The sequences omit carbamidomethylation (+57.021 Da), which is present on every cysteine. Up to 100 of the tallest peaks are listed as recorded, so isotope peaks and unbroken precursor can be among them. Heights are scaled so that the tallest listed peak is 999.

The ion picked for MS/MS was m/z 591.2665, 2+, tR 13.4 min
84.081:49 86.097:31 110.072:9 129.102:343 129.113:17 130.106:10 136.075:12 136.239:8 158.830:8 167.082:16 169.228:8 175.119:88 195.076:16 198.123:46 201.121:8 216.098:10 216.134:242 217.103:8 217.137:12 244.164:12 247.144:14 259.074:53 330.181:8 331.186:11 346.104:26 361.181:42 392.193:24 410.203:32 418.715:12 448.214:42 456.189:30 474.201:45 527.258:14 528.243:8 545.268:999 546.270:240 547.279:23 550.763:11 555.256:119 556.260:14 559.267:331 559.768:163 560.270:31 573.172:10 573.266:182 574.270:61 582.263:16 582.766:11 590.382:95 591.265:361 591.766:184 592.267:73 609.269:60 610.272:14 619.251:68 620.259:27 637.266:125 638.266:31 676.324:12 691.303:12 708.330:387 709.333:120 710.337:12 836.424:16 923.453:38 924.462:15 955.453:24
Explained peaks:
y1: 175.12
y3: 361.18
y4: 448.21
y5: 545.27
y6: 708.33
y7: 836.42
y7++: 418.72
y8: 923.45
b2: 259.07
b3: 346.10
b4: 474.20
b5: 637.27
y5-H2O: 527.26
y5-NH3: 528.24
y6-NH3: 691.30
y7-NH3++: 410.20
b2-CH4SO: 195.08
b4-H2O: 456.19
b5-CH4SO: 573.27
b5-H2O: 619.25
a5: 609.27
precursor-CH4SO++: 559.27
precursor-H2O++: 582.26
precursor++: 591.27
int. SK-H2O: 198.12
int. SK: 216.13
imm(K-NH3): 84.08
imm(R): 129.11
imm(Y): 136.08
int. SK isotope: 217.14
y5 isotope: 546.27
precursor-CH4SO++ isotope: 559.77
precursor-CH4SO++ 2nd isotope: 560.27
b5-CH4SO isotope: 574.27
precursor-H2O++ isotope: 582.77
precursor++ isotope: 591.77
precursor++ 2nd isotope: 592.27
a5 isotope: 610.27
b5-H2O isotope: 620.26
b5 isotope: 638.27
y6 isotope: 709.33
y6 2nd isotope: 710.34
y8 isotope: 924.46
Leading candidate: [-17.0265]-QM[+15.9949]SKYPSGER
ID confidence: 0.99
Elemental formula: C49H76N14O18S | Theoretical neutral mass: 1180.5183 Da | Precursor error: +0.1 ppm | Share of listed intensity explained: 84% | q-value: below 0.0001 | Order not shown by the fragments: Q1-M2, G8-E9

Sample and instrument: The sample was obtained from Homo sapiens. Recorded for this sample: material: depleted plasma; treatment: adalimumab; clinical group: axial spondyloarthritis, non-responder. Protein cleavage by trypsin. Note that the instrument was Q Exactive HF.